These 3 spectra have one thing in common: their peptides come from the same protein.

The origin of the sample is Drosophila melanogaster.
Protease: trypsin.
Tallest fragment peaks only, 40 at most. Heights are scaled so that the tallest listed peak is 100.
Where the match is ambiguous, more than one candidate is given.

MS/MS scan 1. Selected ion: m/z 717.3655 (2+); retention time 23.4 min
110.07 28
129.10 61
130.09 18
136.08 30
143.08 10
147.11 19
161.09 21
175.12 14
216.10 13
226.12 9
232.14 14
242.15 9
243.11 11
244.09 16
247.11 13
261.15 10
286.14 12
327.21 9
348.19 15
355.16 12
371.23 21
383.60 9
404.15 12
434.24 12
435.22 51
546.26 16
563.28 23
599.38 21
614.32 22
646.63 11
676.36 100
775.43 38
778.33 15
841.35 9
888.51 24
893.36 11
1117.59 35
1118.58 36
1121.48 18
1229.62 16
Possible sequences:
#1 TSQNDLVLQSSNK (almost certain)
What each peak is: y1-H2O 129.10; y1-NH3 130.09; y1 147.11; a2 161.09; internal SQ 216.10; internal QN 243.11; y2 261.15; y3 348.19; y4 435.22; y5-NH3 546.26; y5 563.28; y11-H2O 2+ 614.32; y6 676.36; y7 775.43; y8 888.51; y10 1117.59

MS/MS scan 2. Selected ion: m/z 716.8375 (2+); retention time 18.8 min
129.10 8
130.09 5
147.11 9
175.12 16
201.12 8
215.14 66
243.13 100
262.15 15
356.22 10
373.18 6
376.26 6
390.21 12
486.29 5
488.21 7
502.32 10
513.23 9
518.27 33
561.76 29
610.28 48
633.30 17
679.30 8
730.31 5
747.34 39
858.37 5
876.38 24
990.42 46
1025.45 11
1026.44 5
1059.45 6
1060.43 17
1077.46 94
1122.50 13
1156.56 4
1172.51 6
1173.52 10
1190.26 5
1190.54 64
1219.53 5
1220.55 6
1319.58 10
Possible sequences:
#1 IELSNENDQQSR (almost certain)
What each peak is: y1 175.12; internal LS 201.12; a2 215.14; b2 243.13; y2 262.15; b3 356.22; y3 390.21; y4 518.27; y5 633.30; y6-NH3 730.31; y6 747.34; y7-H2O 858.37; y7 876.38; y8 990.42; b9-H2O 1025.45; b9-NH3 1026.44; y9-H2O 1059.45; y9-NH3 1060.43; y9 1077.46; y10-NH3 1173.52; y10 1190.54; y11 1319.58

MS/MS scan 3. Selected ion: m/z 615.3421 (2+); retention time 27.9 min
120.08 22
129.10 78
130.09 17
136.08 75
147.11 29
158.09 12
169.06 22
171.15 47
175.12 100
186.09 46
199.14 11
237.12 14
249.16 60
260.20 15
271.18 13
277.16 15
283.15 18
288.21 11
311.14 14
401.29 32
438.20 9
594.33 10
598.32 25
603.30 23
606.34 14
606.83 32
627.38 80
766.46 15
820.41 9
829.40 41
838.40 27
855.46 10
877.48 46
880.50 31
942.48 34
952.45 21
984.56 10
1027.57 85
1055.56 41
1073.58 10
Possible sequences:
#1 GQFNRPELLR (almost certain)
What each peak is: imm(F) 120.08; a2 158.09; b2-NH3 169.06; y1 175.12; b2 186.09; y2-NH3 271.18; y2 288.21; y3 401.29; b5 603.30; prec-H2O 2+ 606.34; prec-NH3 2+ 606.83; y5 627.38; y6-NH3 766.46; b7 829.40; y7-NH3 880.50; b8 942.48; y8-NH3 1027.57; b9 1055.56

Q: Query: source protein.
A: Eukaryotic initiation factor 4B (eIF4B, Q7PLL3).

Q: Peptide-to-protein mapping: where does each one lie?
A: IELSNENDQQSR (152-163), GQFNRPELLR (405-414), TSQNDLVLQSSNK (437-449).

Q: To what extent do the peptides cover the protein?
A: 35 of the 459 residues, or 8%.